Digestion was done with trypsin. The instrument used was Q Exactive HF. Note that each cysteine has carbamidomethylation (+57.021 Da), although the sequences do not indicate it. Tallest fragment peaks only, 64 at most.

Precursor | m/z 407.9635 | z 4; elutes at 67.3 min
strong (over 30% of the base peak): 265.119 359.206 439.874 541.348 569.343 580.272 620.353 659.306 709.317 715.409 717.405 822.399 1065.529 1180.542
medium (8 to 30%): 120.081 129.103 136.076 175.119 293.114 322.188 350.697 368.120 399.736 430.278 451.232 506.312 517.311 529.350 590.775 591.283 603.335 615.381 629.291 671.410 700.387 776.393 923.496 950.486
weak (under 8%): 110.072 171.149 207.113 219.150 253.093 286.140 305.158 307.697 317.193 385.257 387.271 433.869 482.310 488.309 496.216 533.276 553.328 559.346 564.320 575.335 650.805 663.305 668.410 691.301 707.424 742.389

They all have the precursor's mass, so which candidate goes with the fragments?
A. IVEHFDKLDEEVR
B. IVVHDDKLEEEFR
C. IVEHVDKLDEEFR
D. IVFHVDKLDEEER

Option B. The b and y ions that match come to 1 for A, 13 for B, 4 for C and 1 for D.

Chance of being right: 99%
Peak assignments:
y1 +R	175.119
y2 +F	322.188
y3 +E	451.232
y4 +E	580.272
y5 +E	709.317
y6 +L	822.399
y7 +K	950.486
y8 +D	1065.529
y9 +D	1180.542
y9++	590.775
y10++ +H	659.306
y10+++	439.874
b5	564.320
y2-NH3	305.158
y5-H2O	691.301
y10-NH3++	650.805
int. HDD	368.120
int. HDDK	496.216
immonium H	110.072
immonium F	120.081